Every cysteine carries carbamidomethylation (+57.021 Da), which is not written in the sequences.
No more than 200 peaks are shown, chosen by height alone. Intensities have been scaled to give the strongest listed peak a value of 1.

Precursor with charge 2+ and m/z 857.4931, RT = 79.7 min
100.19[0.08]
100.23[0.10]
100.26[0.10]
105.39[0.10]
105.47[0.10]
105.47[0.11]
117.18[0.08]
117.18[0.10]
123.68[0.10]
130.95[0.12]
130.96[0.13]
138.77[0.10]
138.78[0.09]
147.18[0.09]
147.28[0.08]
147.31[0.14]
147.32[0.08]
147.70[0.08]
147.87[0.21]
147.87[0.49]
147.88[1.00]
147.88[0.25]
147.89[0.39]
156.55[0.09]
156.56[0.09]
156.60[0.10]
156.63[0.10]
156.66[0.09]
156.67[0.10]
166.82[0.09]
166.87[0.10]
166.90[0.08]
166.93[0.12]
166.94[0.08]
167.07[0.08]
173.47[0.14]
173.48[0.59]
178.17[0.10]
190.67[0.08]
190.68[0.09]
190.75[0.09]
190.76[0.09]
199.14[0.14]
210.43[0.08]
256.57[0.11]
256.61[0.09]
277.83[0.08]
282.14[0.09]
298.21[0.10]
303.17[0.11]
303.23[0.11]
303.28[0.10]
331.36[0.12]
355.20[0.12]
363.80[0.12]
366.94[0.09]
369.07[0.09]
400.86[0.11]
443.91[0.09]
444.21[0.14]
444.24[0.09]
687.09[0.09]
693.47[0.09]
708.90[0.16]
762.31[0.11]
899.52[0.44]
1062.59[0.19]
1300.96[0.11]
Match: VVVPGTVYPGVEISIGK
Certainty: 90%
PTMs: none | Formula: C80H132N18O23 | Monoisotopic mass: 1712.9713 Da | Precursor mass error: +0.2 ppm | Protein's organism: Nitratidesulfovibrio vulgaris | Measured neutral mass: 1712.972 Da | Order taken from the database: P4-V7, P9-K17
Assigned peaks: 899.52 (y9); 1062.59 (y10); 708.90 (y14²⁺); 199.14 (b2); 298.21 (b3)

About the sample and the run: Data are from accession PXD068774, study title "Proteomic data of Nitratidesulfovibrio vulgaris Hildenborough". Organism of origin: Nitratidesulfovibrio vulgaris str. Hildenborough. Recorded for this sample: strain: Hildenborough DSM 644; material: whole cell pellet; treatment: no sulfamethoxazole; dose: 0 µM; medium: hydrogen, acetate, sulfate; time: day 31, late stationary phase; extract: tryptic digest of crude extract. Proteins were proteolysed with trypsin. MS instrument: Orbitrap Fusion | fragmentation: HCD.